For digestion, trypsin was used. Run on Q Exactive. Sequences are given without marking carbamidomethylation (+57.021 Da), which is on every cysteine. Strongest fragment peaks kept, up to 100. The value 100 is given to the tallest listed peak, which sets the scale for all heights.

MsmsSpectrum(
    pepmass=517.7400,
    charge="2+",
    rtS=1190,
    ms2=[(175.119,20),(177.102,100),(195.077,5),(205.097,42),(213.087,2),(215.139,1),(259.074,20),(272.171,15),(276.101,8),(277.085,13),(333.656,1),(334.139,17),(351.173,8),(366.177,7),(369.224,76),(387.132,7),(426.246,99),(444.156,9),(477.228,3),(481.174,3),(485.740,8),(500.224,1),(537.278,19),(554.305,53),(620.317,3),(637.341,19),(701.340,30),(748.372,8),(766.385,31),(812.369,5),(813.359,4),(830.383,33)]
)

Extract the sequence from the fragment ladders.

Precursor record: m/z 517.7400 | charge 2+ | neutral mass 1033.465 Da.

Reading the y ions from the C-terminus, with water plus a proton (19.018) as the start:
y1 175.119: +156.101 = R
y2 272.171: +97.052 = P
y3 369.224: +97.053 = P
y4 426.246: +57.022 = G
y5 554.305: +128.059 = Q
y6 701.340: +147.035 = M(+15.99)
y7 830.383: +129.043 = a mass that would fit E
Delta mass, final y ion to intact peptide (MH+): 204.09 = a gap that could be F + G

b ions: N-terminus first, starting mass one proton (1.007):
b2 205.097: +204.090 = a gap that could be F + G
b3 334.139: +129.042 = a mass that would fit E
b4 481.174: +147.035 = M(+15.99)

Partial sequence: <204.090><129.042>M(ox)QGPPR.

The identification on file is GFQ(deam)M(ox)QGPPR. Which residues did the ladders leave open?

204.090 Da is GF, whose residues add up to 204.090.
129.042 Da is Q(deam), whose residues add up to 129.043.
Its calculated mass is 1033.465 Da, and the precursor gives 1033.465.

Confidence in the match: near certain
Peaks accounted for: 177.102 a2, 426.246 y4, 369.224 y3, 554.305 y5, 205.097 b2, 830.383 y7, 766.385 y7-CH4SO, 701.340 y6, 175.119 y1, 537.278 y5-NH3, 637.341 y6-CH4SO, 334.139 b3, 272.171 y2, 277.085 internal-Q(deam)M(ox), 276.101 internal-M(ox)Q, 485.740 prec-CH4SO++, 351.173 y6++, 813.359 y7-NH3, 481.174 b4